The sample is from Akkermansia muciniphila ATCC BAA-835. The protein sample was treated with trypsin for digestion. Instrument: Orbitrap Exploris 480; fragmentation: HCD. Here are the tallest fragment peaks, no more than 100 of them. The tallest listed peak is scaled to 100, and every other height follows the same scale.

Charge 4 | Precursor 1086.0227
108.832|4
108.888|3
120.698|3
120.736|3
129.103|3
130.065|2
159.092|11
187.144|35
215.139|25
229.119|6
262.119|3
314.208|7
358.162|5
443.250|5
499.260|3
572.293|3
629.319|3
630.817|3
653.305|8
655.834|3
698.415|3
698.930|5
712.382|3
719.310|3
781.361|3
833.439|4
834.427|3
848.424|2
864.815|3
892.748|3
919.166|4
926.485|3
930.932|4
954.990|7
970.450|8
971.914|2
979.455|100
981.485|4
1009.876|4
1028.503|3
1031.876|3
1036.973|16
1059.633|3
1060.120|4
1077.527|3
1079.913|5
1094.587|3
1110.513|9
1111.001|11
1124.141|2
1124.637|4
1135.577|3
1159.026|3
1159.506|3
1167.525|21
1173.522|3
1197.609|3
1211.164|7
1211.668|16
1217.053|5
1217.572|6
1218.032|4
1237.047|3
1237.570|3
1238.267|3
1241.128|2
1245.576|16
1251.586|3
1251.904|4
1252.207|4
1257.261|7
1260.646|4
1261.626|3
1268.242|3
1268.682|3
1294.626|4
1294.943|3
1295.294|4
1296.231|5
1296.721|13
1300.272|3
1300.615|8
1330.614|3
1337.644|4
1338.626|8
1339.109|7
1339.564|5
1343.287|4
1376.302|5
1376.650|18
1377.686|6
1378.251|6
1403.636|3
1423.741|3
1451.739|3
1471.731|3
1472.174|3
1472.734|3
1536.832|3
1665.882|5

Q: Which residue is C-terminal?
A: The residue is lysine (K).

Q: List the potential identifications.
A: TIVEEGPDAIRELLEWGVNFDPGNQGEDYELAREGGHTK (prob. 99%)

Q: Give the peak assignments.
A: 979.455 y18²⁺, 187.144 a2, 215.139 b2, 1167.525 y21²⁺, 1245.576 y23²⁺, 1036.973 y19²⁺, 159.092 immonium W, 1110.513 y20²⁺, 1300.615 b35³⁺, 970.450 y18-H2O²⁺, 1338.626 y24²⁺, 653.305 y18³⁺, 314.208 b3, 954.990 b17²⁺, 1257.261 y34³⁺, 229.119 internal-VE, 443.250 b4, 1217.053 y22²⁺, 1665.882 b15, 358.162 internal-VEE, 1376.302 y37³⁺, 1343.287 y36³⁺, 833.439 b15²⁺, 1260.646 y11, 930.932 y17²⁺, 655.834 b12²⁺, 630.817 y11²⁺, 1238.267 y33³⁺, 1423.741 b13, 572.293 b5, 1536.832 b14, 712.382 b13²⁺, 781.361 y14²⁺, 499.260 y5, 129.103 y1-H2O, 1300.272 y35³⁺, 926.485 b16²⁺, 629.319 b6, 892.748 y24³⁺, 1159.026 y21-NH3²⁺, 262.119 internal-NF, 1237.047 y23-NH3²⁺, 1241.128 b22²⁺

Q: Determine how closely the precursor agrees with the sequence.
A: m/z (calc) = 1086.0228; error = -0.1 ppm.

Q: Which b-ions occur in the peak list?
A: b2, b3, b4, b5, b6, b12, b13, b14, b15, b16, b17, b22 and b35.

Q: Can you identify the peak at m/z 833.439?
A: At m/z 833.439 the ion is b15²⁺, which denotes the first 15 residues (TIVEEGPDAIRELLE), charge 2+.

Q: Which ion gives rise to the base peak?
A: Peak at m/z 979.455, assigned y18²⁺: the last 18 residues (PGNQGEDYELAREGGHTK), charge 2+.